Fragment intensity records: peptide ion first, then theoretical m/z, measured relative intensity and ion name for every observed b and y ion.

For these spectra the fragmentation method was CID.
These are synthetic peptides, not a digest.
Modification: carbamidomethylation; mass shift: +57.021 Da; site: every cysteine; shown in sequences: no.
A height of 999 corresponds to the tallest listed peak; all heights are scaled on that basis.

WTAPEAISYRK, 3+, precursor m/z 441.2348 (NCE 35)
BEGIN PEAKS
147.113 : 7 <y1>
152.111 : 1 <y2++>
233.642 : 7 <y3++>
277.158 : 59 <y4++>
288.134 : 148 <b2>
303.214 : 4 <y2>
333.700 : 41 <y5++>
359.171 : 9 <b3>
369.219 : 148 <y6++>
433.740 : 3 <y7++>
466.277 : 20 <y3>
482.267 : 435 <y8++>
517.785 : 917 <y9++>
553.309 : 100 <y4>
568.309 : 999 <y10++>
585.267 : 21 <b5>
588.296 : 268 <b10++>
656.304 : 21 <b6>
666.393 : 14 <y5>
737.430 : 5 <y6>
769.388 : 4 <b7>
END PEAKS

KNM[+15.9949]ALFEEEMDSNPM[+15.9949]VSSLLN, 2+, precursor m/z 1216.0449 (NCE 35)
BEGIN PEAKS
359.229 : 7 <y3>
390.181 : 12 <b3>
446.261 : 25 <y4>
461.218 : 17 <b4>
533.293 : 41 <y5>
574.302 : 70 <b5>
620.273 : 16 <b10++>
632.361 : 63 <y6>
721.302 : 75 <b12++>
721.370 : 75 <b6>
778.324 : 26 <b13++>
779.397 : 55 <y7>
850.413 : 109 <b7>
876.450 : 498 <y8>
900.368 : 65 <b15++>
949.902 : 112 <b16++>
979.455 : 212 <b8>
990.492 : 125 <y9>
993.418 : 143 <b17++>
1036.934 : 115 <b18++>
1077.525 : 121 <y10>
1093.476 : 346 <b19++>
1108.498 : 252 <b9>
1150.018 : 999 <b20++>
1192.551 : 215 <y11>
1239.538 : 164 <b10>
1323.592 : 76 <y12>
1354.565 : 288 <b11>
1441.597 : 166 <b12>
1452.635 : 77 <y13>
1555.640 : 823 <b13>
1581.677 : 90 <y14>
1652.693 : 41 <b14>
1710.720 : 48 <y15>
1799.729 : 56 <b15>
1857.788 : 54 <y16>
1898.797 : 234 <b16>
1970.872 : 16 <y17>
1985.829 : 52 <b17>
END PEAKS

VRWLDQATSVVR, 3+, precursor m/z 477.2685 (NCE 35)
BEGIN PEAKS
175.119 : 83 <y1>
187.132 : 8 <y3++>
221.632 : 9 <b3++>
230.648 : 26 <y4++>
256.177 : 45 <b2>
274.187 : 244 <y2>
278.174 : 10 <b4++>
281.171 : 276 <y5++>
316.690 : 60 <y6++>
335.687 : 137 <b5++>
373.256 : 361 <y3>
380.719 : 113 <y7++>
399.716 : 531 <b6++>
435.235 : 793 <b7++>
438.233 : 104 <y8++>
442.256 : 35 <b3>
460.288 : 868 <y4>
485.759 : 218 <b8++>
494.775 : 5 <y9++>
529.275 : 170 <b9++>
555.340 : 155 <b4>
561.336 : 999 <y5>
578.809 : 154 <b10++>
587.814 : 48 <y10++>
628.343 : 81 <b11++>
632.373 : 309 <y6>
665.865 : 26 <y11++>
670.367 : 385 <b5>
760.431 : 17 <y7>
798.426 : 151 <b6>
869.463 : 164 <b7>
875.458 : 8 <y8>
970.510 : 13 <b8>
1057.542 : 4 <b9>
1156.611 : 1 <b10>
END PEAKS

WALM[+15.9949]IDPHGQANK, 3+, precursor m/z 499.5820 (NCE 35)
BEGIN PEAKS
147.113 : 1 <y1>
258.124 : 23 <b2>
259.140 : 5 <y5++>
261.156 : 4 <y2>
327.670 : 34 <y6++>
371.208 : 10 <b3>
376.196 : 999 <y7++>
433.709 : 15 <y8++>
460.251 : 1 <y4>
490.251 : 50 <y9++>
490.737 : 50 <b8++>
517.273 : 34 <y5>
518.243 : 16 <b4>
519.247 : 7 <b9++>
563.769 : 40 <y10++>
583.277 : 2 <b10++>
618.795 : 19 <b11++>
620.311 : 171 <y11++>
631.327 : 7 <b5>
654.332 : 5 <y6>
655.830 : 79 <y12++>
675.817 : 4 <b12++>
746.354 : 333 <b6>
751.385 : 17 <y7>
843.407 : 1 <b7>
866.411 : 3 <y8>
979.496 : 1 <y9>
980.466 : 1 <b8>
1037.487 : 1 <b9>
1126.531 : 1 <y10>
1236.583 : 1 <b11>
END PEAKS

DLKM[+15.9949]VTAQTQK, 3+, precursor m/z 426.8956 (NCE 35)
BEGIN PEAKS
138.089 : 5 <y2++>
147.113 : 27 <y1>
179.110 : 2 <b3++>
188.613 : 2 <y3++>
229.118 : 83 <b2>
252.628 : 43 <b4++>
252.642 : 43 <y4++>
275.171 : 11 <y2>
288.161 : 156 <y5++>
302.162 : 37 <b5++>
338.685 : 220 <y6++>
352.686 : 641 <b6++>
357.213 : 12 <b3>
376.219 : 129 <y3>
388.205 : 124 <b7++>
388.219 : 124 <y7++>
452.234 : 78 <b8++>
461.737 : 22 <y8++>
504.249 : 261 <b4>
504.278 : 261 <y4>
525.784 : 999 <y9++>
566.787 : 81 <b10++>
575.315 : 496 <y5>
582.326 : 22 <y10++>
603.317 : 76 <b5>
676.362 : 92 <y6>
704.365 : 44 <b6>
775.402 : 23 <b7>
775.431 : 23 <y7>
903.460 : 4 <b8>
922.466 : 1 <y8>
1004.508 : 1 <b9>
END PEAKS

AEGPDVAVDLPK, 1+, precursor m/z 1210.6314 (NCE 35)
BEGIN PEAKS
355.161 : 17 <b4>
357.250 : 38 <y3>
470.188 : 99 <b5>
472.277 : 187 <y4>
569.257 : 168 <b6>
571.345 : 152 <y5>
640.294 : 142 <b7>
642.382 : 225 <y6>
739.362 : 220 <b8>
741.451 : 516 <y7>
854.389 : 565 <b9>
856.477 : 23 <y8>
953.530 : 100 <y9>
967.473 : 722 <b10>
1010.552 : 999 <y10>
1064.526 : 35 <b11>
1139.594 : 20 <y11>
END PEAKS

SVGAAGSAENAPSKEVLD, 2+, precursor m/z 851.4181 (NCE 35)
BEGIN PEAKS
244.129 : 1 <b3>
247.129 : 34 <y2>
315.166 : 25 <b4>
346.197 : 26 <y3>
386.203 : 36 <b5>
443.225 : 31 <b6>
475.240 : 22 <y4>
530.257 : 38 <b7>
551.275 : 1 <y10++>
586.793 : 5 <y11++>
601.294 : 47 <b8>
603.335 : 52 <y5>
614.302 : 31 <b14++>
630.309 : 13 <y12++>
678.823 : 357 <b15++>
690.367 : 25 <y6>
694.339 : 62 <y14++>
728.357 : 999 <b16++>
730.337 : 102 <b9>
758.368 : 205 <y16++>
784.899 : 786 <b17++>
787.420 : 561 <y7>
844.380 : 10 <b10>
858.457 : 40 <y8>
915.417 : 351 <b11>
972.500 : 88 <y9>
1012.469 : 27 <b12>
1099.501 : 36 <b13>
1101.542 : 95 <y10>
1172.579 : 69 <y11>
1227.596 : 73 <b14>
1259.611 : 53 <y12>
1316.633 : 122 <y13>
1356.639 : 91 <b15>
1387.670 : 46 <y14>
1455.707 : 173 <b16>
1458.707 : 5 <y15>
1515.729 : 7 <y16>
END PEAKS

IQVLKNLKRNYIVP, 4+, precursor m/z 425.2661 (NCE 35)
BEGIN PEAKS
215.139 : 3 <y2>
242.150 : 26 <b2>
291.702 : 1 <b5++>
297.180 : 1 <y7+++>
313.211 : 1 <b8+++>
328.223 : 1 <y3>
334.875 : 1 <y8+++>
341.218 : 6 <b3>
365.245 : 1 <b9+++>
381.219 : 1 <y6++>
403.259 : 1 <b10+++>
405.266 : 2 <b7++>
415.587 : 2 <y10+++>
445.266 : 1 <y7++>
453.282 : 1 <y11+++>
454.302 : 1 <b4>
457.614 : 1 <b11+++>
469.313 : 1 <b8++>
486.305 : 7 <y12+++>
495.308 : 41 <b12+++>
501.808 : 1 <y8++>
528.991 : 999 <y13+++>
547.364 : 7 <b9++>
558.830 : 1 <y9++>
582.397 : 1 <b5>
604.385 : 1 <b10++>
605.329 : 1 <y5>
622.877 : 5 <y10++>
679.419 : 1 <y11++>
685.917 : 1 <b11++>
696.440 : 1 <b6>
728.954 : 1 <y12++>
742.459 : 5 <b12++>
761.430 : 1 <y6>
809.524 : 1 <b7>
889.525 : 1 <y7>
937.619 : 1 <b8>
END PEAKS

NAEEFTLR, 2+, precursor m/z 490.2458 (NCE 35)
BEGIN PEAKS
175.119 : 50 <y1>
186.087 : 358 <b2>
268.663 : 8 <y4++>
288.203 : 138 <y2>
315.130 : 255 <b3>
333.184 : 6 <y5++>
389.251 : 314 <y3>
397.706 : 42 <y6++>
433.224 : 164 <y7++>
444.173 : 219 <b4>
536.319 : 466 <y4>
591.241 : 82 <b5>
665.362 : 700 <y5>
692.289 : 50 <b6>
794.404 : 999 <y6>
805.373 : 27 <b7>
865.441 : 34 <y7>
END PEAKS

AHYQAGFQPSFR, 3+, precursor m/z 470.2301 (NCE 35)
BEGIN PEAKS
161.597 : 1 <y2++>
175.119 : 10 <y1>
186.587 : 1 <b3++>
205.113 : 9 <y3++>
209.103 : 11 <b2>
250.616 : 1 <b4++>
322.187 : 16 <y2>
372.167 : 6 <b3>
409.219 : 42 <y3>
419.714 : 10 <y7++>
452.209 : 999 <b8++>
455.233 : 13 <y8++>
500.225 : 40 <b4>
500.735 : 40 <b9++>
506.272 : 877 <y4>
519.262 : 6 <y9++>
544.251 : 7 <b10++>
571.262 : 62 <b5>
600.793 : 6 <y10++>
628.284 : 130 <b6>
634.331 : 98 <y5>
669.323 : 1 <y11++>
775.352 : 95 <b7>
781.399 : 9 <y6>
838.421 : 3 <y7>
903.411 : 78 <b8>
909.458 : 1 <y8>
1037.516 : 1 <y9>
1087.496 : 1 <b10>
END PEAKS

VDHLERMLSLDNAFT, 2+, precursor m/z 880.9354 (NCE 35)
BEGIN PEAKS
267.134 : 8 <y2>
338.171 : 2 <y3>
352.162 : 11 <b3>
441.219 : 1 <b7++>
452.214 : 11 <y4>
465.246 : 14 <b4>
541.277 : 6 <b9++>
567.241 : 24 <y5>
584.295 : 5 <y10++>
594.288 : 18 <b5>
597.819 : 9 <b10++>
655.332 : 54 <b11++>
680.325 : 24 <y6>
705.358 : 5 <y12++>
712.354 : 217 <b12++>
747.872 : 999 <b13++>
750.389 : 67 <b6>
767.357 : 100 <y7>
773.888 : 97 <y13++>
821.406 : 951 <b14++>
831.401 : 15 <y14++>
994.514 : 322 <b8>
1011.482 : 9 <y9>
1081.546 : 76 <b9>
1167.583 : 25 <y10>
1194.630 : 236 <b10>
1296.625 : 22 <y11>
1309.657 : 90 <b11>
1409.709 : 8 <y12>
1423.700 : 10 <b12>
1494.737 : 26 <b13>
1546.768 : 1 <y13>
1641.805 : 1 <b14>
END PEAKS